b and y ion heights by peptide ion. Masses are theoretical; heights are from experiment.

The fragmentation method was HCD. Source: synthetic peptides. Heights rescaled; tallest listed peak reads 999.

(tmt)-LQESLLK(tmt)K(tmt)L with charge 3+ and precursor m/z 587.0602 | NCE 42
[343.254,999] [b1+] [423.812,170] [y3++]
[471.313,519] [b2+] [480.355,140] [y4++]
[489.360,629] [y2+] [536.897,140] [y5++]
[580.413,420] [y6++] [600.355,549] [b3+]
[635.910,330] [b7++] [644.934,360] [y7++]
[687.387,380] [b4+] [708.963,739] [y8++]
[800.472,460] [b5+] [846.618,240] [y3+]
[913.556,340] [b6+] [959.702,150] [y4+]
[1072.786,40] [y5+] [1159.818,80] [y6+]
[1288.860,70] [y7+]

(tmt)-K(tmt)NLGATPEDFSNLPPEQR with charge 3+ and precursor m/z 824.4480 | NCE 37
[175.119,200] [y1+] [265.140,10] [y4++]
[294.218,50] [b1++] [303.178,370] [y2+]
[313.666,140] [y5++] [351.239,140] [b2++]
[407.781,140] [b3++] [432.220,30] [y3+]
[436.292,430] [b4++] [471.810,649] [b5++]
[522.334,699] [b6++] [529.273,220] [y4+]
[570.861,10] [b7++] [587.428,80] [b1+]
[626.326,999] [y5+] [635.382,140] [b8++]
[692.895,829] [b9++] [701.471,60] [b2+]
[739.410,140] [y6+] [766.430,180] [b10++]
[809.946,130] [b11++] [814.555,60] [b3+]
[853.453,150] [y7+] [866.967,190] [b12++]
[871.577,100] [b4+] [923.509,70] [b13++]
[940.485,170] [y8+] [942.614,180] [b5+]
[1043.661,150] [b6+] [1087.553,210] [y9+]
[1149.113,40] [b17++] [1202.580,90] [y10+]
[1331.623,40] [y11+] [1384.784,30] [b9+]
[1428.675,160] [y12+] [1529.723,20] [y13+]
[1657.782,10] [y15+]

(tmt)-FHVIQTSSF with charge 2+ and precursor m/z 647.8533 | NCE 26
[166.086,90] [y1+] [253.118,250] [y2+]
[340.150,50] [y3+] [363.729,130] [b4++]
[377.239,30] [b1+] [427.758,859] [b5++]
[441.198,110] [y4+] [478.282,509] [b6++]
[514.298,220] [b2+] [521.798,220] [b7++]
[565.314,170] [b8++] [569.257,120] [y5+]
[613.366,559] [b3+] [682.341,50] [y6+]
[726.450,999] [b4+] [854.509,549] [b5+]
[918.468,20] [y8+] [955.556,170] [b6+]
[1042.588,80] [b7+]